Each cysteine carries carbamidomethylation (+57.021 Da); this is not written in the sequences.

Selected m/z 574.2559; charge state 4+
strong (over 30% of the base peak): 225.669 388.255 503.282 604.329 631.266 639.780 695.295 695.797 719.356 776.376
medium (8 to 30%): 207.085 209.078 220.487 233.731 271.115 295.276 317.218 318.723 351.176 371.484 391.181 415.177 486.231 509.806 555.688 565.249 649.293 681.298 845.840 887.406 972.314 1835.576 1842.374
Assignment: KDQGGYTMHQDQEGDTDAGLK [0.99]
Calculated mass: 2292.9917 Da; Share of listed intensity explained: 62%; Protein's organism: Homo sapiens; Stretches of unproven order: K1-G5, T7-D11, G19-K21
Peak identities: y3 317.218 | y7-H2O²⁺ 351.176 | y4 388.255 | b5 486.231 | y5 503.282 | y6 604.329 | b11²⁺ 631.266 | b6 649.293 | b12²⁺ 695.295 | b12²⁺ isotope 695.797 | y7 719.356 | y8 776.376 | b15²⁺ 845.840 | y9-H2O 887.406

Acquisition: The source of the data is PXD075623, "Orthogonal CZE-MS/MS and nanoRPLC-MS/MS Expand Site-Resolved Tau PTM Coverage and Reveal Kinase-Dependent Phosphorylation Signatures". The sample was obtained from Homo sapiens. The sample: material: recombinant tau protein; treatment: GSK3β in vitro phosphorylation; tau isoform: 2N4R. Enzyme used for proteolysis: trypsin. MS/MS on Orbitrap Exploris 480, fragmentation by HCD.